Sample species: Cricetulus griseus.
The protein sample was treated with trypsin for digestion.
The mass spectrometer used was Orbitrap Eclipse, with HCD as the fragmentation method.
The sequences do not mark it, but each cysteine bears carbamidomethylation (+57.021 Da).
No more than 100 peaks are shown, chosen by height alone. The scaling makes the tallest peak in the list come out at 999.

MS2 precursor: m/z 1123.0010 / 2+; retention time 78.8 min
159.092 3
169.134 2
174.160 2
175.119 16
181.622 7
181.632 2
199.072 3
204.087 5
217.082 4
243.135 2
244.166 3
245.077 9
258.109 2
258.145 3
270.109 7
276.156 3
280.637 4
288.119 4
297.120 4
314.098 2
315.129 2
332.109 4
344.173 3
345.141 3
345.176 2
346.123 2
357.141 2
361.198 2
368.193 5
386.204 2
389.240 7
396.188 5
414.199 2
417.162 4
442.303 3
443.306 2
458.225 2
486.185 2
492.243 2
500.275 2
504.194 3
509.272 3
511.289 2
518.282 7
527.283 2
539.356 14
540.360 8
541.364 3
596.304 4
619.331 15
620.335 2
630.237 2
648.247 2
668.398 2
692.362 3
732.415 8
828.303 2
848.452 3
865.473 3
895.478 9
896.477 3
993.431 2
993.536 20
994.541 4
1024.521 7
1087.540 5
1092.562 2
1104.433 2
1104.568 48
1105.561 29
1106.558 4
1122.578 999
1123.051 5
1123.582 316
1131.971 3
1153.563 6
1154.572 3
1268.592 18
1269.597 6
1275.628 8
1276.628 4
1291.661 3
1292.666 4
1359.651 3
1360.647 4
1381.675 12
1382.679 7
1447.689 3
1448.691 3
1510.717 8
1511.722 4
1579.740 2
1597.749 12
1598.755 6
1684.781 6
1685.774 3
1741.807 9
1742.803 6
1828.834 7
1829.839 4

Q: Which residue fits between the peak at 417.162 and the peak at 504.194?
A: A residue mass of 87.032, that of serine (S), matches the observed gap of 87.032.

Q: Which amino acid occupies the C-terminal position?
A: It is lysine (K).

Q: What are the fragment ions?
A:
1268.59: y10
619.33: y5
1381.68: y11
1597.75: y13
1741.81: y15
895.48: y7
1510.72: y12
732.42: y6
1382.68: y11 iso1
389.24: y3
270.11: b3-H2O
518.28: y4
1024.52: y8
1828.83: y16
1684.78: y14
1598.76: y13 iso1
1269.60: y10 iso1
1153.56: y9
1742.80: y15 iso1
1511.72: y12 iso1
417.16: b4
332.11: internal-DES
1829.84: y16 iso1
288.12: b3
1154.57: y9 iso1
1685.77: y14 iso1
504.19: b5
276.16: y2
258.15: y2-H2O
896.48: y7 iso1
630.24: b7-H2O
648.25: b7
346.12: internal-TDE
486.19: b5-H2O
1579.74: y13-H2O
314.10: internal-DES-H2O
500.28: y4-H2O
620.34: y5 iso1

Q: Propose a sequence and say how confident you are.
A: ATDESGSSELDEEYLTELEK [99%]

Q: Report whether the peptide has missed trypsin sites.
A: There are none.

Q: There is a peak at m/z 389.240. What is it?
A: Peak m/z 389.240 -> y3: the last 3 residues (LEK), charge 1+.

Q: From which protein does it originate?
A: Tetratricopeptide repeat protein 1 (I79_008740, G3HDX2), residues 177 to 196; the same sequence is also encoded elsewhere (other genes: 1).